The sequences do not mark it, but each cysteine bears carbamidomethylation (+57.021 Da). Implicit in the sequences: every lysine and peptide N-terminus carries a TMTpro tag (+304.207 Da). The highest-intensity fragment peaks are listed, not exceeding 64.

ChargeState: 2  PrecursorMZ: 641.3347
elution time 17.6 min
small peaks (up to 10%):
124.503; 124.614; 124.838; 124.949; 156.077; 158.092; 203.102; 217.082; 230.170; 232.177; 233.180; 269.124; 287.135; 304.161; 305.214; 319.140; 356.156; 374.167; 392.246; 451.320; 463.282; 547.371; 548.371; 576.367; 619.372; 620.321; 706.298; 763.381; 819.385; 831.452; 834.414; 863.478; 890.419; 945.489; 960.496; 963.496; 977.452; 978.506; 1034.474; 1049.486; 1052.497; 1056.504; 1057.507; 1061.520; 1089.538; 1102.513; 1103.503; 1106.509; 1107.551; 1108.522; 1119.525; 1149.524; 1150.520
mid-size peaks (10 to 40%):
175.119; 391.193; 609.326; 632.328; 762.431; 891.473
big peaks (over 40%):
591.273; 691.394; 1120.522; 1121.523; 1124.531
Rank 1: SALDAESER (almost certain, 99%)
Calculated mass: 1280.6533 Da
Error: +1.2 ppm
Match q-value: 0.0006
Source protein: Mitochondrial potassium channel ATP-binding subunit (Abcb8, Q9CXJ4)
Position in protein: 622-630
Specificity: one end was not made by the enzyme
Order not shown by the fragments: none
Explained peaks: y1-NH3 at 158.092; y1 at 175.119; ES internal at 217.082; y2-NH3 at 287.135; y2 at 304.161; tag ion at 305.214; y3-NH3 at 374.167; y3 at 391.193; b1 at 392.246; b2 at 463.282; a3 at 548.371; b3 at 576.367; y5 at 591.273; parent-H2O^2 at 632.328; b4 at 691.394; y6 at 706.298; b5 at 762.431; y7 at 819.385; a6 at 863.478; y8 at 890.419; b6 at 891.473; b7-H2O at 960.496; b7 at 978.506; b8-H2O at 1089.538; b8 at 1107.551

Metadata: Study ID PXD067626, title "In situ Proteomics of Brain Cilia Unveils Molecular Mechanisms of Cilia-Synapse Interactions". Species: Mus musculus. Streptavidin bead enrichment of biotinylated proteins, on-bead trypsin digestion, TMTpro labelling, pooling, high-pH reversed-phase fractionation (6 or 12 fractions); nanoLC on Accucore C18 with FAIMS on Orbitrap Exploris 480 or Ascend, HCD MS2. Recorded for this sample: extract: streptavidin-enriched biotinylated proteins; fraction: fraction 1. The peptides result from digestion with trypsin. The peptide ions were fragmented by HCD.